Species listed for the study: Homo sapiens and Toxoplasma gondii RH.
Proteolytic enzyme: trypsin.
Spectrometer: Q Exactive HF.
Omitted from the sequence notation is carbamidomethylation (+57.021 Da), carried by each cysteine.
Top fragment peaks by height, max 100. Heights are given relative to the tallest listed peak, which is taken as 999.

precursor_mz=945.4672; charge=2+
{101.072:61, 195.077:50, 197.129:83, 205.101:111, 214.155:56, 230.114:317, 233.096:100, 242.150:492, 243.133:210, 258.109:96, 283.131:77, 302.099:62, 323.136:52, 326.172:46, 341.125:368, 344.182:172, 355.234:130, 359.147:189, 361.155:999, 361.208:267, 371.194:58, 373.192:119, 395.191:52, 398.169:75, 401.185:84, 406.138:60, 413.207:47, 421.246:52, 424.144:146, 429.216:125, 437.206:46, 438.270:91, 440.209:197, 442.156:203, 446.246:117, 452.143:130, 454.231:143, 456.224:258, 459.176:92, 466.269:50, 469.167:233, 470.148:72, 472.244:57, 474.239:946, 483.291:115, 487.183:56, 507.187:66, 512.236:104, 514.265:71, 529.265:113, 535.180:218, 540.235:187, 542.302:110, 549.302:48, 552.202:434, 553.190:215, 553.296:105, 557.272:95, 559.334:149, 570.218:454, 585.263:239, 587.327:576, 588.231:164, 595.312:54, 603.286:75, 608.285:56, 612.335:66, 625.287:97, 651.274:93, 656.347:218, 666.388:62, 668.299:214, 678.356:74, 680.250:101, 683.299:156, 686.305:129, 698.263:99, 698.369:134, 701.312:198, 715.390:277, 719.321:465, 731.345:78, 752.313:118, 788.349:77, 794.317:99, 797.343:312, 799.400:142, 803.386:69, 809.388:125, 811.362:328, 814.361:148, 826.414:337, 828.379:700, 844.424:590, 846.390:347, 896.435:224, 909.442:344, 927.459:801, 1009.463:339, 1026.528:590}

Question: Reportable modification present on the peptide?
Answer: Nope.

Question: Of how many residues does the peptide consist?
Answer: The peptide has 17 residues.

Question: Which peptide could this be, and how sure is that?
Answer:
* TMQLLQETVQGNGETQL (prob. 99%)

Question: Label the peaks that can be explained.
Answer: 361.208 (y3), 846.390 (y8), 233.096 (b2), 361.155 (b3), 474.239 (b4), 587.327 (b5), 844.424 (b7), 242.150 (y2-H2O), 243.133 (y2-NH3), 344.182 (y3-NH3), 472.244 (y4-H2O), 529.265 (y5-H2O), 701.312 (y7-NH3), 828.379 (y8-H2O), 456.224 (b4-H2O), 826.414 (b7-H2O), 927.459 (b8-H2O), 1026.528 (b9-H2O), 205.101 (a2), 446.246 (a4), 355.234 (int QLL), 371.194 (int LQE), 373.192 (int MQL), 483.291 (int QLLQ), 101.072 (imm Q)

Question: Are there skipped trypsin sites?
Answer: None were missed.

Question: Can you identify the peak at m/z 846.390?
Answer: At m/z 846.390 the ion is y8, which denotes the last 8 residues (QGNGETQL), charge 1+.

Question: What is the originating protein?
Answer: Rhoptry kinase family protein ROP42 (Incomplete catalytic triad) (BN1205_038540, A0A0F7URY1, Toxoplasma gondii), residues 555 to 571.